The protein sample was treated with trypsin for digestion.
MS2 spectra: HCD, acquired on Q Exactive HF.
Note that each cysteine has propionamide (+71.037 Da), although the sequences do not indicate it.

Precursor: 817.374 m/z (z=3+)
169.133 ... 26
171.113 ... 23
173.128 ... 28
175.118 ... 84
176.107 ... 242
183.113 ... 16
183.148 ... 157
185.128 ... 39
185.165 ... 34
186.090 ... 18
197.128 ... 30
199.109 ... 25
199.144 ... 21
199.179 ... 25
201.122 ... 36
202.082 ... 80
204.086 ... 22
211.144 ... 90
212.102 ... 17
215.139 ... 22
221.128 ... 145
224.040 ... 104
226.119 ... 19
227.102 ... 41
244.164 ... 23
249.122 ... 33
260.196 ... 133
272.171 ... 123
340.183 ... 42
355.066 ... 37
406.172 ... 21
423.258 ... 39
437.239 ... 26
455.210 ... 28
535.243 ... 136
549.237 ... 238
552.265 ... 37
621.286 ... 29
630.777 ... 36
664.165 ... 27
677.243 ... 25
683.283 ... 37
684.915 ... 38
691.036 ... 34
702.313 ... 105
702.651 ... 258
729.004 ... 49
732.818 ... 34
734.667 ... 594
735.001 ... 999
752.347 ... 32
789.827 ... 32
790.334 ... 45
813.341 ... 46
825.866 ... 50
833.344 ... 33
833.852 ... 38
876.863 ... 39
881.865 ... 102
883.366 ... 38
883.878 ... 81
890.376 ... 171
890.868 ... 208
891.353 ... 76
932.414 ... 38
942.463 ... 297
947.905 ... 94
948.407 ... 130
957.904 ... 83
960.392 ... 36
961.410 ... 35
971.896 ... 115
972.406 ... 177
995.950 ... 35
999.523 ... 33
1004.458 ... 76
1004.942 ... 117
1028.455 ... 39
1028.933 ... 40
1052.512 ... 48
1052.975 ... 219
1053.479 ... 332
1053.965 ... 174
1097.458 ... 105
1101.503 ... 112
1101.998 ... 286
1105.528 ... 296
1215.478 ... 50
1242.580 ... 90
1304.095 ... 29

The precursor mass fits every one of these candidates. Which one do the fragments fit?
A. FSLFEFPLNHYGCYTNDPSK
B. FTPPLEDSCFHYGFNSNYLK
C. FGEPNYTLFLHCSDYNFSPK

The answer is FTPPLEDSCFHYGFNSNYLK, option B. Matched b and y ion counts: 0 for A, 11 for B and 1 for C.

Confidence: 99%
Labelled peaks: a(2)+ (221.13); b(2)+ (249.12); y(2)+ (260.20); int PLE (340.18); int GFNS (406.17); y(3)+ (423.26); int PPLE (437.24); int PLED (455.21); int PPLED (552.27); y(17)+++ (702.31); y(17)+++ isotope (702.65); y(18)+++ (734.67); y(18)+++ isotope (735.00); y(13)++ (825.87); y(8)+ (942.46); y(15)++ (947.91); b(16)-H2O++ (948.41); y(16)-NH3++ (995.95); y(16)++ (1004.46); y(17)++ (1052.98); y(17)++ isotope (1053.48); y(18)++ (1101.50); y(18)++ isotope (1102.00); y(9)+ (1105.53); y(10)+ (1242.58)